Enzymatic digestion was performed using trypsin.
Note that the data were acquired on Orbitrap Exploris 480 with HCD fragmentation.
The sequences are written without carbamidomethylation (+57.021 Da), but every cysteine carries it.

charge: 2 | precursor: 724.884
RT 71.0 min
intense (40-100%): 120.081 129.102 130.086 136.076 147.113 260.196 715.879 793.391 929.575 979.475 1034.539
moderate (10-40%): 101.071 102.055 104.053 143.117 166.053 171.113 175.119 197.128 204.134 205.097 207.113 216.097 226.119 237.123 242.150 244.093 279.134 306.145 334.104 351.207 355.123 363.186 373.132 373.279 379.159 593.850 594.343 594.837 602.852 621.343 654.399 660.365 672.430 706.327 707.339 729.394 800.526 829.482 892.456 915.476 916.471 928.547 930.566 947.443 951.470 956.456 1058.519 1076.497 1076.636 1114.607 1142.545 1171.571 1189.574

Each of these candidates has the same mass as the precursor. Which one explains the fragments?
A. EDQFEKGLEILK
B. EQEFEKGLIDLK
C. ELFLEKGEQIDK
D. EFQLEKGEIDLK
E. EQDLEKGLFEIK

Candidate A, EDQFEKGLEILK. Ion matches (b and y): 13 for A, 4 for B, 2 for C, 4 for D and 6 for E.

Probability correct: 99%
Interpreted peaks:
y1+ +K: 147.11
y2+ +L: 260.20
y3+ +I: 373.28
y6+ +GLE: 672.43
y7+ +K: 800.53
y8+ +E: 929.58
y9+ +F: 1076.64
y10++ +Q: 602.85
y11++ +D: 660.37
b3+ +EDQ: 373.13
b8+: 947.44
b9+ +E: 1076.50
b10+ +I: 1189.57
y1-H2O+: 129.10
y1-NH3+: 130.09
y10-H2O++: 593.85
y10-NH3++: 594.34
b3-H2O+: 355.12
b10-H2O+: 1171.57
a1+: 102.06
parent-H2O++: 715.88
internal-GL-CO: 143.12
internal-GL: 171.11
internal-DQ-CO: 216.10
internal-DQ: 244.09
immonium Q: 101.07
immonium F: 120.08
Probably co-isolated: FGTYGDAM[Oxidation]LITDK (2+), giving b2+ 205.10, b3+ 306.15, y3+ 363.19, y9+ 979.48, y10+ 1142.55